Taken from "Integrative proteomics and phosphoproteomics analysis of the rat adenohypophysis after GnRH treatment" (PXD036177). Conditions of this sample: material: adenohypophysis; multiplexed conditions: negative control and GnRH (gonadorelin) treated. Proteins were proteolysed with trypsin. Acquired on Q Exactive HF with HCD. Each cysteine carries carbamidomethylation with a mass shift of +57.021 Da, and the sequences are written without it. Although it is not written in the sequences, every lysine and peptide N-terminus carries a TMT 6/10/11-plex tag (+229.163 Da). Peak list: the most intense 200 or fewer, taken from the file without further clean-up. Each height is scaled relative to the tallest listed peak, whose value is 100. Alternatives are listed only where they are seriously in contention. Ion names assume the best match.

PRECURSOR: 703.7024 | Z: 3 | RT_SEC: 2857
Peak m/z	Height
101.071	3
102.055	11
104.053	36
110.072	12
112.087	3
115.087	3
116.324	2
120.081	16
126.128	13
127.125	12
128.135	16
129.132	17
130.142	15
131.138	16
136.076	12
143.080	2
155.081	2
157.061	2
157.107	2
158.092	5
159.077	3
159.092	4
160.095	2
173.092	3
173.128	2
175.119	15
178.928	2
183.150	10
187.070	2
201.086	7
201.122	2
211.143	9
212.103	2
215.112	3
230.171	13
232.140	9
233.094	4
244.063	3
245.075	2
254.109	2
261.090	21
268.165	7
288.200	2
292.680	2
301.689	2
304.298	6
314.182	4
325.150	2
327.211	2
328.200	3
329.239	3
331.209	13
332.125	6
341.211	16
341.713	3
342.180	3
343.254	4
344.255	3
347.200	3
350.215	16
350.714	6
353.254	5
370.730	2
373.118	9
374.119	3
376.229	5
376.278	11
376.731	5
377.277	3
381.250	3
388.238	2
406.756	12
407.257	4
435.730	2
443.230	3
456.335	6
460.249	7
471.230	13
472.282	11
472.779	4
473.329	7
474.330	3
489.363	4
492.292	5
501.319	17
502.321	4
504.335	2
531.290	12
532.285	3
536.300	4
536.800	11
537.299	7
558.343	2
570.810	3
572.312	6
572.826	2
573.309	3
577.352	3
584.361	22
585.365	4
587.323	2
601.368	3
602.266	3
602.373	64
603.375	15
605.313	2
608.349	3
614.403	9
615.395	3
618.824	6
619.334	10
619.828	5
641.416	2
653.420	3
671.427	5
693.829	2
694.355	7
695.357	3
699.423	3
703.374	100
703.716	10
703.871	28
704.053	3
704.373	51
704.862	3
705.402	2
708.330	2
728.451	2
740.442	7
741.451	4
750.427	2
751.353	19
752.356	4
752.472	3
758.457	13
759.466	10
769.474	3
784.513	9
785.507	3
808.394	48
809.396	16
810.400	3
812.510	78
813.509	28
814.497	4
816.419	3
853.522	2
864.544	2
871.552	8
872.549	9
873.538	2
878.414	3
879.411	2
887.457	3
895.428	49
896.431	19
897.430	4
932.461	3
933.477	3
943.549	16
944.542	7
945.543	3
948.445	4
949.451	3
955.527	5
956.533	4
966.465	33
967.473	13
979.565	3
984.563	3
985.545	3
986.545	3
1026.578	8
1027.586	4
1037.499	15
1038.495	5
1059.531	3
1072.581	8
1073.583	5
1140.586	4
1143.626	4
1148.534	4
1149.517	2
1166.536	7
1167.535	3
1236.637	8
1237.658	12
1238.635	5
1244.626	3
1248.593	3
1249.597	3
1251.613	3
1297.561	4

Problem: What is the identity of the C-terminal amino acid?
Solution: Arginine, written R.

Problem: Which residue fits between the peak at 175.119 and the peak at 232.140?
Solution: The difference is 57.021, which corresponds to glycine (G), residue mass 57.021.

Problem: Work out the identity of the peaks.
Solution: {"102.055": "immonium E", "104.053": "immonium M", "112.087": "immonium R-NH3", "115.087": "internal AA-CO", "126.128": "reporter", "127.125": "reporter", "128.135": "reporter", "129.132": "reporter", "130.142": "reporter", "131.138": "reporter", "136.076": "immonium Y", "143.080": "internal AA", "157.107": "y1-H2O", "158.092": "y1-NH3", "159.077": "internal AS", "173.092": "internal EA-CO", "175.119": "y1", "183.150": "internal PL-CO", "201.086": "internal EA", "211.143": "internal PL", "215.112": "y2-NH3", "230.171": "tag ion", "232.140": "y2", "233.094": "internal ME-CO", "261.090": "internal ME", "314.182": "y3-NH3", "331.209": "y3", "332.125": "internal MEA", "388.238": "b2", "443.230": "y4-NH3", "460.249": "y4", "471.230": "internal PLME", "473.329": "a3", "474.330": "a3 M+1", "501.319": "b3", "502.321": "b3 M+1", "531.290": "y5", "584.361": "b4-H2O", "585.365": "b4-H2O M+1", "602.373": "b4", "603.375": "b4 M+1", "671.427": "a5", "694.355": "y6", "695.357": "y6 M+1", "699.423": "b5", "784.513": "a6", "808.394": "y8", "809.396": "y8 M+1", "810.400": "y8 M+2", "812.510": "b6", "813.509": "b6 M+1", "895.428": "y9", "896.431": "y9 M+1", "897.430": "y9 M+2", "943.549": "b7", "948.445": "y10-H2O", "949.451": "y10-H2O M+1", "966.465": "y10", "967.473": "y10 M+1", "1037.499": "y11", "1038.495": "y11 M+1", "1072.581": "b8", "1073.583": "b8 M+1", "1143.626": "b9", "1148.534": "y12-H2O", "1149.517": "y12-NH3", "1166.536": "y12", "1167.535": "y12 M+1"}

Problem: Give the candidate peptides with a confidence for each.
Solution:
#1 TGLTPLMEAASGGYAEVGR (very strong)

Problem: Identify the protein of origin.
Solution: Ankyrin repeat domain-containing protein 17 (Ankrd17, A0A8I6AAR9), residues 1294 to 1312 (shared; other genes: 2).